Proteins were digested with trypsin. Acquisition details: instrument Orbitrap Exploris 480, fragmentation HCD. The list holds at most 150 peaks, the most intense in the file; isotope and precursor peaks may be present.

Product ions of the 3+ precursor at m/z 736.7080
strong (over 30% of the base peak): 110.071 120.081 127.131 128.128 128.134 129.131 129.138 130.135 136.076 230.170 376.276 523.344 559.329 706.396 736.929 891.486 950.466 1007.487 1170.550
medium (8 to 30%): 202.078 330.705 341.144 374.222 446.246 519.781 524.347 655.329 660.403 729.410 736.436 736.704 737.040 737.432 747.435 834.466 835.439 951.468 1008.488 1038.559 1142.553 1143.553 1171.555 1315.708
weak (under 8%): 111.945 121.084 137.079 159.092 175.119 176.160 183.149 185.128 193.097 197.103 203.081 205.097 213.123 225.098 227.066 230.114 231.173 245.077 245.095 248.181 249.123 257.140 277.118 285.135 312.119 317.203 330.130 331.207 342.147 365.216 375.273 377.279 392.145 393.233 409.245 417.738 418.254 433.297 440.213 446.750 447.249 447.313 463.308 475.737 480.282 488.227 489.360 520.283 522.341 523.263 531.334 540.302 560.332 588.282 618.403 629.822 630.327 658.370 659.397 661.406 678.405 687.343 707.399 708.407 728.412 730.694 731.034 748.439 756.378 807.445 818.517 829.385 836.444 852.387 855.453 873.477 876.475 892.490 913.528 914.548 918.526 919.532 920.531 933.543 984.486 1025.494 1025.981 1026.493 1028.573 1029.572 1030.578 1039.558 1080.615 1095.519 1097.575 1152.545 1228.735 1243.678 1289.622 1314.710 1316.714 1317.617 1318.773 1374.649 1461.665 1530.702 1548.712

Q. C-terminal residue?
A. K, that is, lysine.

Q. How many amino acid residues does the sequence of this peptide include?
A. Its length is 15 residues.

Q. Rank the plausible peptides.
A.
* [TMT6plex]-SELFEDGYFGSSHFK[TMT6plex] [99%]

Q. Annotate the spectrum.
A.
110.071: imm H
120.081: imm F
121.084: imm F isotope
127.131: reporter ion
128.128: reporter ion
128.134: reporter ion
129.131: reporter ion
129.138: reporter ion
130.135: reporter ion
136.076: imm Y
137.079: imm Y isotope
197.103: internal SH-CO
205.097: internal FG
225.098: internal SH
227.066: internal ED-H2O
230.170: tag ion
231.173: tag ion isotope
245.077: internal ED
249.123: internal FE-CO
257.140: internal HF-CO
277.118: internal FE
285.135: internal HF
317.203: b_1+
330.705: y_3++
331.207: y_3++ isotope
365.216: y_4-H2O++
374.222: y_4++
376.276: y_1+
377.279: y_1+ isotope
392.145: internal FED
417.738: y_5++
418.254: a_2+
446.246: b_2+
447.249: b_2+ isotope
519.781: y_7++
520.283: y_7++ isotope
523.344: y_2+
524.347: y_2+ isotope
531.334: a_3+
559.329: b_3+
560.332: b_3+ isotope
629.822: y_9++
630.327: y_9++ isotope
660.403: y_3+
661.406: y_3+ isotope
678.405: a_4+
687.343: y_10++
706.396: b_4+
707.399: b_4+ isotope
708.407: b_4+ 2nd isotope
730.694: precursor-H2O+++
731.034: precursor-NH3+++
736.704: precursor+++
737.040: precursor+++ isotope
747.435: y_4+
748.439: y_4+ isotope
807.445: a_5+
834.466: y_5+
835.439: b_5+
836.444: b_5+ isotope
873.477: y_6-H2O+
891.486: y_6+
892.490: y_6+ isotope
950.466: b_6+
951.468: b_6+ isotope
1007.487: b_7+
1008.488: b_7+ isotope
1038.559: y_7+
1039.558: y_7+ isotope
1142.553: a_8+
1143.553: a_8+ isotope
1152.545: b_8-H2O+
1170.550: b_8+
1171.555: b_8+ isotope
1289.622: a_9+
1317.617: b_9+
1374.649: b_10+
1461.665: b_11+
1530.702: b_12-H2O+
1548.712: b_12+

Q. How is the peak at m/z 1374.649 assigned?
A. The annotation at m/z 1374.649 is b_10+, which stands for the first 10 residues (SELFEDGYFG), charge 1+.

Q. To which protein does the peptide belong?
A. Replication restart protein PriA (priA, A0ABM8KC20, Chryseobacterium gambrini), residues 235 to 249.

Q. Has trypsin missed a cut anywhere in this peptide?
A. None.

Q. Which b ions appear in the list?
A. b1, b2, b3, b4, b5, b6, b7, b8, b9, b10, b11 and b12.